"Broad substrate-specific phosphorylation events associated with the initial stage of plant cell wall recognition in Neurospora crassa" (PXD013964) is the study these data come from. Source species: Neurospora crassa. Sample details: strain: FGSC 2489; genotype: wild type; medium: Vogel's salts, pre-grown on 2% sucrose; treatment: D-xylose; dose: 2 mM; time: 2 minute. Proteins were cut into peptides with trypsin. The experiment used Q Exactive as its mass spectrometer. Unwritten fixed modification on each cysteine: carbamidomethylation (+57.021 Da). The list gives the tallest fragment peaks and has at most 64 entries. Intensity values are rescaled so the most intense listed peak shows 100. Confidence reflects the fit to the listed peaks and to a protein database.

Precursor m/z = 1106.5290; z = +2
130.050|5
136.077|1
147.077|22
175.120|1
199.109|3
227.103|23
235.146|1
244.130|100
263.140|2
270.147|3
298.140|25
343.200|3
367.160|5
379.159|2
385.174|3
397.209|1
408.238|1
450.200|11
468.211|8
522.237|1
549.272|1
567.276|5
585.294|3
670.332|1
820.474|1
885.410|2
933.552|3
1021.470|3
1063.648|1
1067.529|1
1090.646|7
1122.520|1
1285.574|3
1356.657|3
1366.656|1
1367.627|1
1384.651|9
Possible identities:
1. VYTPAHTN[Deamidated]GATNGVPEASTVPQ (low)
Neutral mass: 2211.043 Da
Assignments:
130.050|5 (y1-NH3)
136.077|1 (immonium Y)
147.077|22 (y1)
175.120|1 (?)
199.109|3 (int TP)
227.103|23 (y2-NH3)
235.146|1 (a2)
244.130|100 (y2)
263.140|2 (b2)
270.147|3 (int TPA)
298.140|25 (int PEA)
343.200|3 (y3)
367.160|5 (?)
379.159|2 (?)
385.174|3 (int PEAS)
397.209|1 (int VPEA)
408.238|1 (?)
450.200|11 (?)
468.211|8 (?)
522.237|1 (?)
549.272|1 (?)
567.276|5 (?)
585.294|3 (y6-NH3)
670.332|1 (?)
820.474|1 (?)
885.410|2 (b8)
933.552|3 (?)
1021.470|3 (?)
1063.648|1 (?)
1067.529|1 (?)
1090.646|7 (?)
1122.520|1 (?)
1285.574|3 (b13)
1356.657|3 (a14)
1366.656|1 (b14-H2O)
1367.627|1 (b14-NH3)
1384.651|9 (b14)